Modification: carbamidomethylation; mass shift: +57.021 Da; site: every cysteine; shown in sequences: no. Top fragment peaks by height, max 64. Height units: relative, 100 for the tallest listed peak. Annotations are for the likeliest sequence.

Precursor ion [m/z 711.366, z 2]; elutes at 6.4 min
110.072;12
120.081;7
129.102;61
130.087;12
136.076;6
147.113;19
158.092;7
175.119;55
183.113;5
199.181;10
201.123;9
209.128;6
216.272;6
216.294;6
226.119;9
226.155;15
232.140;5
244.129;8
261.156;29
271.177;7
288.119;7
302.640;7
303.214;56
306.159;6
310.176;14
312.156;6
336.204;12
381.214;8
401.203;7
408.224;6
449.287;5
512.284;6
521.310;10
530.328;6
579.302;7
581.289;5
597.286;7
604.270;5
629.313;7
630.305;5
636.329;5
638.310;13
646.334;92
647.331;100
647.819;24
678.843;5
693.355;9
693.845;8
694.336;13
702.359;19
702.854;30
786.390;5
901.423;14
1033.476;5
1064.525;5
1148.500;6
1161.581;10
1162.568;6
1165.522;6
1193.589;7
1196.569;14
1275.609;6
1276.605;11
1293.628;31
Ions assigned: 147.113 -> y1, 261.156 -> y2, 408.224 -> y3, 521.310 -> y4, 636.329 -> y5, 1196.569 -> y10, 1293.628 -> y11, 226.155 -> b2, 786.390 -> b7, 901.423 -> b8, 1161.581 -> b10, 581.289 -> b10(2+), 1275.609 -> b11, 638.310 -> b11(2+), 129.102 -> y1-H2O, 130.087 -> y1-NH3, 244.129 -> y2-NH3, 1276.605 -> y11-NH3, 209.128 -> b2-NH3, 702.359 -> precursor-H2O(2+), 702.854 -> precursor-NH3(2+), 120.081 -> imm(F)
Call: KPGMTRDDLFNK
Conf.: almost certain
Modified residues: none; Bonds covered: 7 of 11; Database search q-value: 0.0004; Source protein: Malate dehydrogenase (LOC100841882, A0A0Q3GPP4); Species: Brachypodium distachyon; Neutral mass: 1420.717 Da

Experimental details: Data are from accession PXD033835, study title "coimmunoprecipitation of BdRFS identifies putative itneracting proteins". The sample was taken from Brachypodium distachyon. Conditions of this sample: material: leaf; health: healthy; extract: co-immunoprecipitation eluate, in-gel trypsin digest. Proteins were proteolysed with trypsin. For these measurements the instrument was Q Exactive HF and fragmentation was done by HCD.